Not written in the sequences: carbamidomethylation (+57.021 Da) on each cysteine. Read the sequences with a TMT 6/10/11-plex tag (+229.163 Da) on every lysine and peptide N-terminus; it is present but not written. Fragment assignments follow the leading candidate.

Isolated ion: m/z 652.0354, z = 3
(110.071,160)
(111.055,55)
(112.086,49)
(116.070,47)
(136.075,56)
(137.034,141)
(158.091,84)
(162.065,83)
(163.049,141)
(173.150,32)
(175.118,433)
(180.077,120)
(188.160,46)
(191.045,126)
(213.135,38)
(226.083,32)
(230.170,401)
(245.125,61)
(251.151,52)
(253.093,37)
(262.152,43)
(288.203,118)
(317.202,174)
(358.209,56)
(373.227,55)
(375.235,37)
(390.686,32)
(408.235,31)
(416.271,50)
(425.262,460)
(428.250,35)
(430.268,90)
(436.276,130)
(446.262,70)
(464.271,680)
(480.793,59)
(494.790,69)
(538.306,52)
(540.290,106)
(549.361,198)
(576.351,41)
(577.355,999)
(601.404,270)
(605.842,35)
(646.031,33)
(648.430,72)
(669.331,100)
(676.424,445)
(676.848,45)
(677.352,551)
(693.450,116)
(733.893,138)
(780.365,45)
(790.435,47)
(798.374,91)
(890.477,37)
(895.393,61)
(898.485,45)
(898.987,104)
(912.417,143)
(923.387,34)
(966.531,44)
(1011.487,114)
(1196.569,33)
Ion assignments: 112.086 = imm. R-NH3, 136.075 = imm. Y, 158.091 = y1-NH3, 175.118 = y1, 230.170 = tag ion, 245.125 = y2-NH3, 262.152 = y2, 358.209 = y3-NH3, 373.227 = b1, 375.235 = y3, 430.268 = b3 2+, 494.790 = b4 2+, 538.306 = b5 2+, 601.404 = y5, 646.031 = precursor-H2O 3+, 677.352 = b7 2+, 733.893 = b8 2+, 790.435 = b9 2+, 966.531 = y8
Likeliest peptide: E[Methyl]KEESYDLILSR [80%]; alternatively EKE[Methyl]ESYDLILSR [5%]
The peaks do not settle the modification site.
Protein match: Glutathione S-transferase A4 (Gsta4, P24472); Protein's organism: Mus musculus

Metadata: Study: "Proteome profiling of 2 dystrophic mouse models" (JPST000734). The biological material was derived from Mus musculus. Muscle cryosections lysed in SDS, filter-aided digestion with trypsin, TMT10plex labelling, IPG-IEF pH 3.7-4.9 peptide fractionation; nanoLC C18 with DMSO/formic acid gradient, Q Exactive data-dependent top-5 HCD. The sample: strain: C57BL/6 background; material: tibialis anterior muscle; health: mixed: healthy and Duchenne muscular dystrophy models; time: 16 weeks of age; multiplexed genotypes: wild type, mdx, mdx52 (3 mice each); fraction: IEF fraction 62. enzyme=trypsin. Run on Q Exactive, fragmented with HCD.